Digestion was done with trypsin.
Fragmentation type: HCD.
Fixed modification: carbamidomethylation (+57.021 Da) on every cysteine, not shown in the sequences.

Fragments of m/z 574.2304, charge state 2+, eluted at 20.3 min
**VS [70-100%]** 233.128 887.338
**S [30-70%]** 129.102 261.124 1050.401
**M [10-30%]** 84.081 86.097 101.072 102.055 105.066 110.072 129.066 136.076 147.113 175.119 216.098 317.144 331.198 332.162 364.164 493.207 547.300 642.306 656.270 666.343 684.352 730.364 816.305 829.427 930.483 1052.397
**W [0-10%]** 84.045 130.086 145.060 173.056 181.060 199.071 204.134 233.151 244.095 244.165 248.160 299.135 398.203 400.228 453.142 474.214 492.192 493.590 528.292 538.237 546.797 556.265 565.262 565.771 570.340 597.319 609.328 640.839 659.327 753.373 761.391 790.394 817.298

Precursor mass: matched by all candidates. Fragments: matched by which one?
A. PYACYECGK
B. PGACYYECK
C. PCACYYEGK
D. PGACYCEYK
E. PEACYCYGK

It is A, PYACYECGK.

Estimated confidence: 0.99
Fragment ions:
84.045 → imm(E-H2O)
84.081 → imm(K-NH3)
102.055 → imm(E)
129.102 → y1-H2O
130.086 → y1-NH3
136.076 → imm(Y)
147.113 → y1
204.134 → y2
233.128 → a2
261.124 → b2
332.162 → b3
364.164 → y3
453.142 → CYE internal
492.192 → b4
493.207 → y4
656.270 → y5
816.305 → y6
887.338 → y7
1050.401 → y8